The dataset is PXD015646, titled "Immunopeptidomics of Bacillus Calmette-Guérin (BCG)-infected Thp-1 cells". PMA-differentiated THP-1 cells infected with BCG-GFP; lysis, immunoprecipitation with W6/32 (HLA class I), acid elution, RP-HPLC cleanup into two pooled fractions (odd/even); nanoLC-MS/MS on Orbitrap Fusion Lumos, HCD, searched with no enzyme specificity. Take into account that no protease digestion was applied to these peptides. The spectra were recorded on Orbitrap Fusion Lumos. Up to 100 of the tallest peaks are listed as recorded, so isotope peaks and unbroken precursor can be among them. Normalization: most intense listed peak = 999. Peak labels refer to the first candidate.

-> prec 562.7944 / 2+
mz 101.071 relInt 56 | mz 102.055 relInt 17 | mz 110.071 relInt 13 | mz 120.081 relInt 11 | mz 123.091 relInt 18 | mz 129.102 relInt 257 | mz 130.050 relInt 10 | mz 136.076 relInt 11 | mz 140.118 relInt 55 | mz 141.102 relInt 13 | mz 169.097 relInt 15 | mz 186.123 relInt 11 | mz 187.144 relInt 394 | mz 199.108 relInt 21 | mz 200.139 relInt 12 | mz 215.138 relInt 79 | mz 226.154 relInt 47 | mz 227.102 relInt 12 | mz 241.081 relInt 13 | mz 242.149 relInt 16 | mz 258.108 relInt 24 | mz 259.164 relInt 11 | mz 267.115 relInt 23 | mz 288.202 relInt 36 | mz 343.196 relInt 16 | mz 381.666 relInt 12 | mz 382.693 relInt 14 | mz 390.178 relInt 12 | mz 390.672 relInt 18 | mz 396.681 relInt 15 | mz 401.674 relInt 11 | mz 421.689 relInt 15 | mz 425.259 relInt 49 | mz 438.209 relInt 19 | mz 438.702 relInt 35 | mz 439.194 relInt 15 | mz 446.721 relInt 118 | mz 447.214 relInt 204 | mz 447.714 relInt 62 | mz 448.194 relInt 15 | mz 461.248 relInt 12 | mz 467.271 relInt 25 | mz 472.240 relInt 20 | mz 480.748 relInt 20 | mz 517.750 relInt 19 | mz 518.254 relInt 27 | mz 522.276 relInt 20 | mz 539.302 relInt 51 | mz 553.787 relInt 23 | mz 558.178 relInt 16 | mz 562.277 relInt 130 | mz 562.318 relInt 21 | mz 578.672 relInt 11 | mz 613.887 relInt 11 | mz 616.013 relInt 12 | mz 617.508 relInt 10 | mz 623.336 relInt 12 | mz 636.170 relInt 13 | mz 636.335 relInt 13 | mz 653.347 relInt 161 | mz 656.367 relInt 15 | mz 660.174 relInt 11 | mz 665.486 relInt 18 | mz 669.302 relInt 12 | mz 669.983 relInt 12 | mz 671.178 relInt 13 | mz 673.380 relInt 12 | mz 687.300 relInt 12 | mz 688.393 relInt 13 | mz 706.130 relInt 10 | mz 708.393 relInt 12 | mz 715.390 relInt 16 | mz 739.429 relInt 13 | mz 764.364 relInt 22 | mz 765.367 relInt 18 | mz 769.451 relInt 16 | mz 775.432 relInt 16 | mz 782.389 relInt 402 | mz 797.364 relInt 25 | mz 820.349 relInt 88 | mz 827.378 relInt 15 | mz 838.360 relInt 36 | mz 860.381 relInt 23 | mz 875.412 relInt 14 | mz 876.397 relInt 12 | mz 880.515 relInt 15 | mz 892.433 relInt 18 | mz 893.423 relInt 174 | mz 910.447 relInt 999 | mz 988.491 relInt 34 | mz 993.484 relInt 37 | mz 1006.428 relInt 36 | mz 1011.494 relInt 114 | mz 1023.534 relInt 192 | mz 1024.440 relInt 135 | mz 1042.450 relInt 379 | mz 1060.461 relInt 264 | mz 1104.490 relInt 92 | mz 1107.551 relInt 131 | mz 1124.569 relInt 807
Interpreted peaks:
- 101.071: Imm-Q
- 102.055: Imm-E
- 110.071: Imm-H
- 187.144: a2
- 215.138: b2
- 242.149: internal-LQ
- 258.108: internal-QE
- 288.202: y2
- 343.196: b3
- 382.693: y6-H2O 2+
- 425.259: y3
- 446.721: y7-H2O 2+
- 447.214: y7-NH3 2+
- 447.714: y7-NH3 2+ M+1
- 472.240: b4
- 522.276: y4-NH3
- 539.302: y4
- 553.787: precursor-H2O 2+
- 653.347: y5
- 782.389: y6
- 820.349: b7-NH3
- 892.433: y7-H2O
- 893.423: y7-NH3
- 910.447: y7
- 993.484: b8
- 1023.534: y8
Sequences that fit:
1. TLQENNHRL | secure, 99%
Mods: none | Molecular formula: C46H77N17O16 | Monoisotopic mass: 1123.5734 Da | Error: +0.7 ppm | Explained intensity: 49% | Bonds covered: 8 of 8 | Protein: Thyroid receptor-interacting protein 11 (TRIP11, Q15643) | Protein positions: 1365-1373 | Measured neutral mass: 1123.574 Da | Stretches of unproven order: none